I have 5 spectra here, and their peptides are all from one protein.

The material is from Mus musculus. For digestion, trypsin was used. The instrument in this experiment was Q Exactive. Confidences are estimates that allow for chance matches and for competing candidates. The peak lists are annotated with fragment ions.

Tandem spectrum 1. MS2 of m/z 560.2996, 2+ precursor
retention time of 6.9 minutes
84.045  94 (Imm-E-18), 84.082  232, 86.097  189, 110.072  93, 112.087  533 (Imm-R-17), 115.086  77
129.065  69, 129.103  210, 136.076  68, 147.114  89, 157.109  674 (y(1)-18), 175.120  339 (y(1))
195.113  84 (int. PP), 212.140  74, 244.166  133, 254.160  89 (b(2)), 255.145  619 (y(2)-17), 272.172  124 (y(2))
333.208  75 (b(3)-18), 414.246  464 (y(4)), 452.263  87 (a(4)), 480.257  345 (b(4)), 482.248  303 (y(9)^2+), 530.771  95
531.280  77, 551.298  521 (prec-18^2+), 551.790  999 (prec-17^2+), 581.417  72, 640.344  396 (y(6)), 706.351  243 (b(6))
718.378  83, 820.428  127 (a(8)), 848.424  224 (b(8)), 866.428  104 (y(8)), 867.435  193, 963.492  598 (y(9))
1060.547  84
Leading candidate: RPPEPEAAPR
Match confidence: confident, 99%

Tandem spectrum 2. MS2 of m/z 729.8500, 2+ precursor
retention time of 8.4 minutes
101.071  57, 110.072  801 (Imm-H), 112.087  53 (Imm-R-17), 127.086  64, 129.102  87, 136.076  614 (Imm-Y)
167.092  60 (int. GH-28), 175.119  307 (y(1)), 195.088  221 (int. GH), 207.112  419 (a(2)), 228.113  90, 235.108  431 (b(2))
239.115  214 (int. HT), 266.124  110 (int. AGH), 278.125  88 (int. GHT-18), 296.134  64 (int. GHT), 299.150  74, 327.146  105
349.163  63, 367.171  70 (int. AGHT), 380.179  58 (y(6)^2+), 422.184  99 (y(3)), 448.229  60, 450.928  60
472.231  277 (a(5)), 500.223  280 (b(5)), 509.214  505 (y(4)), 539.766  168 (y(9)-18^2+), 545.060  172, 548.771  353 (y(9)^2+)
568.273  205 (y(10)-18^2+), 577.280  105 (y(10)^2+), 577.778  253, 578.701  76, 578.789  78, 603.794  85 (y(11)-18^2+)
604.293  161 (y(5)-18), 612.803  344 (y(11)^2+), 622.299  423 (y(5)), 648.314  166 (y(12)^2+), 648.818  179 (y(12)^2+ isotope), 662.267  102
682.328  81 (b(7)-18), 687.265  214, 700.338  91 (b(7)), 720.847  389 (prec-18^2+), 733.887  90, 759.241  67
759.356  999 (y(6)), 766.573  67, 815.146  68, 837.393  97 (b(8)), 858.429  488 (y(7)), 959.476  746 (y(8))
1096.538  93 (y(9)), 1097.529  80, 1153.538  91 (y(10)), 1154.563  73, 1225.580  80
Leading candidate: YAAGHTVHLSSC[+57.0215]R
Match confidence: confident, 99%

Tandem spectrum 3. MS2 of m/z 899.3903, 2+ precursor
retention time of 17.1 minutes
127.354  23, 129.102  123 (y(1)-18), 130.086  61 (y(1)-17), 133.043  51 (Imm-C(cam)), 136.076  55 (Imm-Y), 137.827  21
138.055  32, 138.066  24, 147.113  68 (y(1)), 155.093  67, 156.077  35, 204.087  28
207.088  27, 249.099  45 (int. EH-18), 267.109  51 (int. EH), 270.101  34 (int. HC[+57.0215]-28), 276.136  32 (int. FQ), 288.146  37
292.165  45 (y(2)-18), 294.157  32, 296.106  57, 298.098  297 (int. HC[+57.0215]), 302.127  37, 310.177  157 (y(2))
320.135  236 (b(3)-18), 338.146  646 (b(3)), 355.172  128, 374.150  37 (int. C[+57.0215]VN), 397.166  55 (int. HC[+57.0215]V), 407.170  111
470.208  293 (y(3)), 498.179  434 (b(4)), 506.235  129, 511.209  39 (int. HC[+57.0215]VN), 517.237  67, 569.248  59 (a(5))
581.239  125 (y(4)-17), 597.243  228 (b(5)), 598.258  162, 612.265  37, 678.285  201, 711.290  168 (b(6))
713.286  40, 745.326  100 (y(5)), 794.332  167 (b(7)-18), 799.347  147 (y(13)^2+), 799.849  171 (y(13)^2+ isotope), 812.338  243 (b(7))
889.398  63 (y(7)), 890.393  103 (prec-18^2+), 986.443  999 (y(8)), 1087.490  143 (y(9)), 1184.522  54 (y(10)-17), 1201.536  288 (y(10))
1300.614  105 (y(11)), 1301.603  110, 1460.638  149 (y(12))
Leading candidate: AEHC[+57.0215]VNTPGSFQC[+57.0215]YK
Match confidence: confident, 99%

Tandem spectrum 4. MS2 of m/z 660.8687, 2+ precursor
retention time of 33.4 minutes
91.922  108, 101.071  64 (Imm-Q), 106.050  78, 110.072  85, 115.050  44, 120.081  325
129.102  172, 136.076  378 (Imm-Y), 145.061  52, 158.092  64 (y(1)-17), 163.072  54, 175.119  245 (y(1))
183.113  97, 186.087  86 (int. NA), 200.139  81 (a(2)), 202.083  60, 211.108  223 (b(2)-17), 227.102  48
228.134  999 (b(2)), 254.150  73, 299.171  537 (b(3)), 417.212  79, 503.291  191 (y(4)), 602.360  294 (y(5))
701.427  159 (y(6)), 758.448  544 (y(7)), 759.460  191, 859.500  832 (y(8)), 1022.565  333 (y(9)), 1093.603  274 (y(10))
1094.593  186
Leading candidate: LNAYTGVVSLQR
Match confidence: confident, 99%

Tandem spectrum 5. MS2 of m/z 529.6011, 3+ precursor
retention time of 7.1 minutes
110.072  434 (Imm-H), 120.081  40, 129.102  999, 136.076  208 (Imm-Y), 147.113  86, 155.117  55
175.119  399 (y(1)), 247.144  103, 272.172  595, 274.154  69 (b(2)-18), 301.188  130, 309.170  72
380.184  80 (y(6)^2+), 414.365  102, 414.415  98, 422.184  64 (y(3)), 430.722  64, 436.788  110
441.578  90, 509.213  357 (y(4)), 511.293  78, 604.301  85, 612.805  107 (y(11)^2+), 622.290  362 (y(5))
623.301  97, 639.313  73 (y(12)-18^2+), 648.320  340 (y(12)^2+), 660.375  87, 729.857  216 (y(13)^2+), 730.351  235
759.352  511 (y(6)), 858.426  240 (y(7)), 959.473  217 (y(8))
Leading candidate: KYAAGHTVHLSSC[+57.0215]R
Match confidence: confident, 99%

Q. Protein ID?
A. Fibulin-2 (Fbln2, P37889).

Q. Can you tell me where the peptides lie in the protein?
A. KYAAGHTVHLSSCR (144-157), YAAGHTVHLSSCR (145-157), RPPEPEAAPR (556-565), AEHCVNTPGSFQCYK (770-784), LNAYTGVVSLQR (1172-1183).

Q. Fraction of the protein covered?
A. 4%, that is 51 of 1221 residues.